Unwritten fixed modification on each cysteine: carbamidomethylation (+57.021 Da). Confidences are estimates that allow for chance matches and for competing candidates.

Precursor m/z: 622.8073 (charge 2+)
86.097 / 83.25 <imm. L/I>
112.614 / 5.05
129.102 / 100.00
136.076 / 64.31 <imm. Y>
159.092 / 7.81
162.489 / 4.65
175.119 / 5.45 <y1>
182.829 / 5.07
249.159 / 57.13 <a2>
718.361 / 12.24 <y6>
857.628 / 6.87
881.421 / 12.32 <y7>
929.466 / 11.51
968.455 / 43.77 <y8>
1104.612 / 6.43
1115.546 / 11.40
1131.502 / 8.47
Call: IYSYNMAVQR, probability 0.90
PTMs: none; Explained intensity: 62%; Backbone bonds with an ion: 4 of 9; Source protein: YkgJ family cysteine cluster protein (NVIE_030230, A0A060HQA6); Position in protein: 216-225; Measured neutral mass: 1243.600 Da; Stretches of unproven order: I1-Y2, N5-Q9

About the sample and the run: Species: Nitrososphaera viennensis EN76. The sample: strain: EN76; material: cells; treatment: copper limitation (TETA chelator); time: 13 days; extract: TRIzol protein extract. Protease used: trypsin. The mass spectrometer used for acquisition was Q Exactive Plus. Fragments with a clear isotope pattern were recalculated as singly charged ions.